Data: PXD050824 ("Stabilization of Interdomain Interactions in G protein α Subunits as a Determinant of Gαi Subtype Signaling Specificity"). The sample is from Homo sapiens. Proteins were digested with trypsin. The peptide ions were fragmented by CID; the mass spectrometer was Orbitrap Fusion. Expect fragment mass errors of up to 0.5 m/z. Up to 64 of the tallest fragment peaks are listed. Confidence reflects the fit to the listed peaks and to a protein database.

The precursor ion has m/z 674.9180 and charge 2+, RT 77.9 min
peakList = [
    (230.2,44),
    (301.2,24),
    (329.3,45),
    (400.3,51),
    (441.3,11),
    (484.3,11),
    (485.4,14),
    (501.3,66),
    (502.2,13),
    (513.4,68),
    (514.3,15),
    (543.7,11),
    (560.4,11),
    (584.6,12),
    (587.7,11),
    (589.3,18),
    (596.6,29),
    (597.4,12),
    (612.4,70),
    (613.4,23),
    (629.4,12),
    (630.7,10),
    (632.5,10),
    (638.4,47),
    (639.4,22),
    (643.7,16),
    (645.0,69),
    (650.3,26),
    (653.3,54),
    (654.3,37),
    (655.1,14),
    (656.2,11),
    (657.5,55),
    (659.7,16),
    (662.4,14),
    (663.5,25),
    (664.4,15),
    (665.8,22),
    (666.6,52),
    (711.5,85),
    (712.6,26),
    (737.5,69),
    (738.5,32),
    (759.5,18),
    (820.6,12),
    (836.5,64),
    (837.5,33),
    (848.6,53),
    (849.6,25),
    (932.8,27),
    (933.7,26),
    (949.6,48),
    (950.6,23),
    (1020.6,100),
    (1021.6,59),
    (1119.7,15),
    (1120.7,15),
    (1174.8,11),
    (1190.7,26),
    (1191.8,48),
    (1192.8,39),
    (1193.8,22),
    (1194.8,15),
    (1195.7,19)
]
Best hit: [TMT6plex]-VALVVHPGTAR
Chance of being right: 0.99
Mods: a TMT 6/10/11-plex tag on the N-terminus
Chemical formula: C58[13C]4H106N17[15N]O15
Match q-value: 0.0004
Residues whose order the peaks leave open: P7-A10
Fragment annotation: 501.3 [y5] | 638.4 [y6] | 737.5 [y7] | 836.5 [y8] | 949.6 [y9] | 1020.6 [y10] | 329.3 [b1] | 400.3 [b2] | 513.4 [b3] | 612.4 [b4] | 711.5 [b5] | 848.6 [b6] | 1174.8 [b10] | 484.3 [y5-17] | 301.2 [a1] | 485.4 [a3] | 820.6 [a6] | 665.8 [precursor-18^2] | 502.2 [y5 iso1] | 514.3 [b3 iso1] | 613.4 [b4 iso1] | 639.4 [y6 iso1] | 712.6 [b5 iso1] | 738.5 [y7 iso1] | 837.5 [y8 iso1] | 849.6 [b6 iso1] | 950.6 [y9 iso1] | 1021.6 [y10 iso1]